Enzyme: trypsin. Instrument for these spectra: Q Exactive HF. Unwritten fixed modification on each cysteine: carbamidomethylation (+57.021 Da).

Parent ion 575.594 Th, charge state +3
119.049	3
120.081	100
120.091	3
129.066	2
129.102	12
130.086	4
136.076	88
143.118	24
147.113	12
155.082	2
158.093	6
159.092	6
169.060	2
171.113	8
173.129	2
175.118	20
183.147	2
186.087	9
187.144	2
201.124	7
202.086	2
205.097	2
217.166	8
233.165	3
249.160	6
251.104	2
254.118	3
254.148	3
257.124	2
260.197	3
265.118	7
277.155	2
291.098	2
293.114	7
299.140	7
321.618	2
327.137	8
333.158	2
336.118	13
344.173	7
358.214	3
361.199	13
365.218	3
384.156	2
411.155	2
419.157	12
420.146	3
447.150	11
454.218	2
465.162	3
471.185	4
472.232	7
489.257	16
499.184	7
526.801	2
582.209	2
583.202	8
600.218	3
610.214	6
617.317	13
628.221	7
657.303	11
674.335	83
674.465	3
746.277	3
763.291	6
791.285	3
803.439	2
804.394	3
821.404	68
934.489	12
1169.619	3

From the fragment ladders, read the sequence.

Precursor (3+) at m/z 575.594: neutral mass 1723.760 Da.

y-ion series, C-terminus onward, starting at 19.018 (water plus a proton):
y1 175.118: +156.100 = R
y2 361.199: +186.081 = W
y3 489.257: +128.058 = Q
y4 617.317: +128.060 = Q
y5 674.335: +57.018 = G
y6 821.404: +147.069 = F
y7 934.489: +113.085 = L/I
Remainder from the last y ion to MH+: 790.28 = an unread stretch

Stepping through the b ions from the N-terminus, beginning from a proton (1.007):
b2 293.114: +292.107 = possibly E + Y (order not shown)
b4 465.162: +172.048 = possibly D + G (order not shown)
b5 628.221: +163.059 = Y
b6 791.285: +163.064 = Y

So far the sequence reads <292.107><172.048>YYLFGQQWR, with masses in place of the unread parts. Mass does not tell L from I, so L stands for either.

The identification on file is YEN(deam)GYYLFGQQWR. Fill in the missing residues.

Gap 292.107 -> YE (292.106)
Gap 172.048 -> N(deam)G (172.048)
Its calculated mass is 1723.763 Da, and the precursor gives 1723.760.

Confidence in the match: confident, 98%
Fragment annotation:
- 175.12: y1
- 361.20: y2
- 489.26: y3
- 617.32: y4
- 674.34: y5
- 821.40: y6
- 934.49: y7
- 293.11: b2
- 465.16: b4
- 628.22: b5
- 791.29: b6
- 158.09: y1-NH3
- 344.17: y2-NH3
- 472.23: y3-NH3
- 657.30: y5-NH3
- 447.15: b4-H2O
- 610.21: b5-H2O
- 265.12: a2
- 763.29: a6
- 186.09: internal GQ
- 205.10: internal FG
- 249.16: internal YL-CO
- 257.12: internal QQ
- 277.16: internal YL
- 333.16: internal FGQ
- 336.12: internal N(deam)GY
- 384.16: internal GYY
- 499.18: internal N(deam)GYY
- 120.08: imm(F)
- 136.08: imm(Y)
- 159.09: imm(W)